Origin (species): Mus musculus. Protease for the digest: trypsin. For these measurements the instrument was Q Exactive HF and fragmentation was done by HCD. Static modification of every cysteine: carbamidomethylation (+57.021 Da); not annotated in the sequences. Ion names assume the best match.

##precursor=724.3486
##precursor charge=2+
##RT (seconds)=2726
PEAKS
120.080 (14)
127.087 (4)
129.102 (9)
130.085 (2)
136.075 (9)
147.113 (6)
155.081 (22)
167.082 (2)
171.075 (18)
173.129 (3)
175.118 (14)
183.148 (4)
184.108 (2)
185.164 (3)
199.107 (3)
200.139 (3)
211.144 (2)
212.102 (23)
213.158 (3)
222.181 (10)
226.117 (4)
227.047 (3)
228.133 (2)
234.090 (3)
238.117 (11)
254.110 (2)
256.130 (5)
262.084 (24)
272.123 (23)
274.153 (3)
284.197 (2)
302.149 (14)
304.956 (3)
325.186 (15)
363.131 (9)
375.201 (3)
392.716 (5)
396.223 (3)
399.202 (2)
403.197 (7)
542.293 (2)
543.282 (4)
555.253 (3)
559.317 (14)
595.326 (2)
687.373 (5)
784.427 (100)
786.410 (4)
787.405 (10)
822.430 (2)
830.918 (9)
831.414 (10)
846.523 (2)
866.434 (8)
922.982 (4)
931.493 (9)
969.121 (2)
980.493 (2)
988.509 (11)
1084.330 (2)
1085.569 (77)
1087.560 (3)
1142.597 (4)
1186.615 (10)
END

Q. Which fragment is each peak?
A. 120.080 is immonium F, 127.087 is int PG-CO, 155.081 is int PG, 175.118 is y_1, 199.107 is int TP, 226.117 is int PGA, 234.090 is a_2, 262.084 is b_2, 302.149 is int PGF, 363.131 is b_3, 392.716 is y_8^2, 399.202 is int PGFP, 403.197 is int TPGF, 542.293 is y_5-NH3, 543.282 is y_11^2, 559.317 is y_5, 687.373 is y_7, 784.427 is y_8, 931.493 is y_9, 988.509 is y_10, 1085.569 is y_11, 1186.615 is y_12

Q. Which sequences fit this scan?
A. TCTPGFPGAPSTVR
P(correct): 0.99

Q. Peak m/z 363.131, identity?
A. The m/z 363.131 peak is b_3, meaning the first 3 residues (TCT), charge 1+.